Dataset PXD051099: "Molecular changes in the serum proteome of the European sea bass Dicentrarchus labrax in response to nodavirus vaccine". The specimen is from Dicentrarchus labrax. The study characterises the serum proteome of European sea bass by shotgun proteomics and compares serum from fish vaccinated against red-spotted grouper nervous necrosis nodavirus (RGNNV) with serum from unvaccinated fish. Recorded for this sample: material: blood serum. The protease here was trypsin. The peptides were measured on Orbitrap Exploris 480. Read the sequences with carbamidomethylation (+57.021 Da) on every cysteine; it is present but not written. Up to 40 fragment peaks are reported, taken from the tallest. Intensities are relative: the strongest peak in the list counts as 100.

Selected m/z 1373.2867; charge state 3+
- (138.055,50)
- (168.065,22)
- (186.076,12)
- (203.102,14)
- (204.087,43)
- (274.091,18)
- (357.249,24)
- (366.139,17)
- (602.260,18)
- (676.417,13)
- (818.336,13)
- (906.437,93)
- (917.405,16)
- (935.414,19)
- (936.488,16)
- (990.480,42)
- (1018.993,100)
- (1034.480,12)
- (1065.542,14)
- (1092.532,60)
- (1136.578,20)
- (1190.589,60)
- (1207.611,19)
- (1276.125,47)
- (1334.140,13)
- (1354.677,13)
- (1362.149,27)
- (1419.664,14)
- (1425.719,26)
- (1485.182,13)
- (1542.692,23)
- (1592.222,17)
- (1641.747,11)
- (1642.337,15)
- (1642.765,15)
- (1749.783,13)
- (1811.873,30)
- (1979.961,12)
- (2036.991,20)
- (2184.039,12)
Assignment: TTGCSLSEVVDMDGDGNPVFGPAPSSDAFAAEMERYPLK (99%)
Mods: only the fixed ones
Molecular formula: C176H269N45O63S3
Calculated mass: 4116.8391 Da
Precursor mass error: -0.2 ppm
Explained intensity: 80%
Bond coverage: 22 of 38
Protein: Vitellogenin domain-containing protein (apobb.1, A0A8C4GX89)
Stretches of unproven order: G3-L6, S7-E8, G14-D15, G16-N17, P18-V19, P22-A23, P24-D27, M33-E34, R35-Y36, P37-K39
Assignments: 203.102: b2 | 357.249: y3 | 602.260: b6-H2O | 676.417: y5 | 818.336: b8-H2O | 906.437: y16^2+ | 917.405: b9-H2O | 935.414: b9 | 936.488: y7 | 990.480: y18^2+ | 1018.993: y19^2+ | 1034.480: b10 | 1065.542: y8 | 1092.532: y20^2+ | 1136.578: y9 | 1190.589: y22^2+ | 1207.611: y10 | 1276.125: y24^2+ | 1354.677: y11 | 1362.149: y26^2+ | 1419.664: y27^2+ | 1425.719: y12 | 1485.182: y28^2+ | 1542.692: y29^2+ | 1592.222: y30^2+ | 1641.747: y31^2+ | 1749.783: y33^2+ | 1811.873: y16 | 1979.961: y18 | 2036.991: y19 | 2184.039: y20